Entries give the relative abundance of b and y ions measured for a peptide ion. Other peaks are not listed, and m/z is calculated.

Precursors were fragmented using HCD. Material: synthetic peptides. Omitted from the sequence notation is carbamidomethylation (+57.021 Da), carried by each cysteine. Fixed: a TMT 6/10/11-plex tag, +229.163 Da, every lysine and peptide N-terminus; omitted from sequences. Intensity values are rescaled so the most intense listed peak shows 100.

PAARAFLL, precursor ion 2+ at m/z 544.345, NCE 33
132.102	8	y1
245.186	20	y2
313.203	3	b4^2
348.721	16	b5^2
422.256	83	b6^2
478.798	100	b7^2
625.398	2	b4
696.435	11	b5
843.504	28	b6
956.588	5	b7

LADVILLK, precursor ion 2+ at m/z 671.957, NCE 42
343.254	33	b1
376.276	44	y1
414.291	16	b2
489.360	31	y2
529.318	100	b3
602.444	30	y3
628.387	46	b4
715.528	15	y4
741.471	39	b5
814.596	13	y5
854.555	22	b6
929.623	5	y6
967.639	6	b7
1000.660	9	y7

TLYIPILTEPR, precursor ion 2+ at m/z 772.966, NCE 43
175.119	24	y1
272.172	100	y2
331.218	37	b1
401.214	2	y3
444.302	40	b2
502.262	3	y4
607.365	50	b3
615.346	3	y5
720.449	27	b4
728.430	1	y6
817.502	1	b5
825.483	14	y7
930.586	4	b6
938.567	3	y8
1101.630	4	y9
1214.714	4	y10

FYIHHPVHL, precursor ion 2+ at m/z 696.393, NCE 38
269.161	85	y2
368.229	11	y3
377.239	15	b1
395.726	4	b4^2
464.256	28	b5^2
465.282	22	y4
512.782	10	b6^2
540.302	42	b2
562.316	13	b7^2
602.341	3	y5
630.846	4	b8^2
653.386	63	b3
790.445	100	b4
927.504	24	b5
1024.557	3	b6
1123.625	6	b7

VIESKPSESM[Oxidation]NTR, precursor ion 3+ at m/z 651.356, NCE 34
175.119	40	y1
329.239	40	b1
390.210	20	y3
508.331	100	b5^2
571.365	20	b3
664.895	60	b8^2

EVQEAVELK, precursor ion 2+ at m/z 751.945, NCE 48
359.213	100	b1
376.276	27	y1
458.281	32	b2
459.279	4	y6^2
489.360	14	y2
586.340	29	b3
618.402	8	y3
715.382	36	b4
717.471	3	y4
786.419	20	b5
788.508	3	y5
885.488	4	b6
917.551	1	y6
1014.531	2	b7

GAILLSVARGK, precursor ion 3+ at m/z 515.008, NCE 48
287.192	29	b1
295.203	2	y3^2
330.721	3	y4^2
358.229	71	b2
376.276	19	y1
380.256	3	y5^2
423.772	3	y6^2
433.297	52	y2
471.313	100	b3
480.314	4	y7^2
536.856	5	y8^2
555.863	3	b9^2
584.397	72	b4
589.398	1	y3
628.916	1	y10^2
660.435	2	y4
697.481	19	b5
759.504	2	y5
784.513	11	b6
846.536	8	y6
954.619	2	b8
959.620	7	y7
1072.704	5	y8